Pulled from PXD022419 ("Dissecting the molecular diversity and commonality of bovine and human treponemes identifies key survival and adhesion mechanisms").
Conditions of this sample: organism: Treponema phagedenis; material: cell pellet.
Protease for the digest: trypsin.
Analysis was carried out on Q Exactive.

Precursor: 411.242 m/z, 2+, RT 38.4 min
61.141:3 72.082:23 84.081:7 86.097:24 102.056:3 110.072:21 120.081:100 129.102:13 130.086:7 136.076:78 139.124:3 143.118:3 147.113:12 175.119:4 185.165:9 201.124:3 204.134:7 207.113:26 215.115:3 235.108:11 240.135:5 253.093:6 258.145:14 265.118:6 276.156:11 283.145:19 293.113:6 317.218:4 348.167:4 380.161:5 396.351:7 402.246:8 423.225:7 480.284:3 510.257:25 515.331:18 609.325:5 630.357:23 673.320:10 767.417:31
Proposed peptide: VLEYLGK
Confidence: 65%
Other possibilities: VIEYLGK (prob. 30%)
The sequence fits with Ile and with Leu.
Neutral mass: 820.469 Da
Peak assignments (best match): 136.08 = imm(Y) | 86.10 = imm(L/I) | 72.08 = imm(V) | 129.10 = y1-H2O | 147.11 = y1 | 185.17 = a2 | 84.08 = imm(K-NH3) | 130.09 = y1-NH3 | 204.13 = y2 | 609.33 = y5 | 317.22 = y3 | 102.06 = imm(E) | 480.28 = y4
Likely interfering peptide: AYEVHDLGIGR (3+), giving 175.12 = y1 | 235.11 = b2 | 402.25 = y4 | 515.33 = y5 | 630.36 = y6 | 767.42 = y7